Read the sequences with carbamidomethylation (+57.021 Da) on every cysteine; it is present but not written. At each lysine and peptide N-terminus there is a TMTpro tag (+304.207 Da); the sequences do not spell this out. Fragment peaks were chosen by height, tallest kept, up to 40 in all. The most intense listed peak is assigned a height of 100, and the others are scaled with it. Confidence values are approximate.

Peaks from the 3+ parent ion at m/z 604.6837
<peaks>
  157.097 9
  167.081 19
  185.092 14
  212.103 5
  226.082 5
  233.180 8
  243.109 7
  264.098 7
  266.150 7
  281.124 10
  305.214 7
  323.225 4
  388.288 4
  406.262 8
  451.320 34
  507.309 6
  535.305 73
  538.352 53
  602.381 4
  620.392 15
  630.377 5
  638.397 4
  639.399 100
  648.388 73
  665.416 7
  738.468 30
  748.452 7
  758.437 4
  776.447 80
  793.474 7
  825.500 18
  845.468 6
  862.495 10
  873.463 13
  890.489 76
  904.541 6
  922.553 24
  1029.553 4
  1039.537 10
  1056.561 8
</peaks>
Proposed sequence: TEIQNPSVTSK
Posterior probability: 99%
Other candidates: none found
Mods: only the fixed ones; Chemical formula: C66[13C]14H136N16[15N]4O26; Mass error: +0.4 ppm; Share of listed intensity explained: 89%; From protein: Bifunctional epoxide hydrolase 2 (Ephx2, P80299); Position in protein: 543-553; Observed mass: 1811.029 Da
Fragment assignments: [(157.097, "int(PS-CO)"), (167.081, "int(PS-H2O)"), (185.092, "int(PS)"), (212.103, "int(NP)"), (243.109, "int(QN)"), (305.214, "whole tag"), (406.262, "b1"), (451.320, "y1"), (507.309, "a2"), (535.305, "b2"), (538.352, "y2"), (620.392, "a3"), (630.377, "b3-H2O"), (639.399, "y3"), (648.388, "b3"), (738.468, "y4"), (748.452, "a4"), (758.437, "b4-H2O"), (776.447, "b4"), (825.500, "y5"), (862.495, "a5"), (873.463, "b5-NH3"), (890.489, "b5"), (904.541, "y6-H2O"), (922.553, "y6"), (1056.561, "b7-H2O")]

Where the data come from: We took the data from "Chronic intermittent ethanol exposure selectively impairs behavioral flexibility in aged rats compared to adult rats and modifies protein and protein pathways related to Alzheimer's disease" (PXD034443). Sample species: Rattus norvegicus. Recorded for this sample: material: hippocampus; time: aged (70 weeks old at start); tmt mix: ethanol gavage and water gavage rats; fraction: 1. Cleaved with trypsin. Acquisition was done on Q Exactive HF.